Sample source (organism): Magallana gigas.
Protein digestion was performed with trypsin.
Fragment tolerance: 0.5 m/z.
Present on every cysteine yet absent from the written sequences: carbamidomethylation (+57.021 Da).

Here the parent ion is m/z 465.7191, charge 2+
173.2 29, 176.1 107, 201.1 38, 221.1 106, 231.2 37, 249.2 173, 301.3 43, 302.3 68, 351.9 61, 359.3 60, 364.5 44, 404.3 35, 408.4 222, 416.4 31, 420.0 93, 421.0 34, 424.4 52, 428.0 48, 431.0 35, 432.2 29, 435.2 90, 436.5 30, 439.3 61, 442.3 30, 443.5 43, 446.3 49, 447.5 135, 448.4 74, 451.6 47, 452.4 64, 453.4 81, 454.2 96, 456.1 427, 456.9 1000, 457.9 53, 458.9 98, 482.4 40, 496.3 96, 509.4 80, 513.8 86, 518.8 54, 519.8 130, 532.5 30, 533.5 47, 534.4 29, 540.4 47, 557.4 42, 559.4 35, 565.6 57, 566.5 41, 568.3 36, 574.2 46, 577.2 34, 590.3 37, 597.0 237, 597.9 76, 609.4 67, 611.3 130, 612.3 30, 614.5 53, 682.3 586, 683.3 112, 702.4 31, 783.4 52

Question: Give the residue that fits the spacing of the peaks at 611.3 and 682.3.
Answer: Delta = 71.0; match: alanine (A) (residue mass 71.0).

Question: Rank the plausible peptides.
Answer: FTADGTYR, high

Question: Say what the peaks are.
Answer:
221.1 → a2+
231.2 → b2-H2O+
249.2 → b2+
435.2 → b4+
439.3 → y3+
456.9 → parent-H2O++
496.3 → y4+
611.3 → y5+
612.3 → y5+ isotope
682.3 → y6+
683.3 → y6+ isotope
783.4 → y7+

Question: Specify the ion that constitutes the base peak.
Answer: m/z 456.9 is due to parent-H2O++, that is, the whole peptide after loss of water.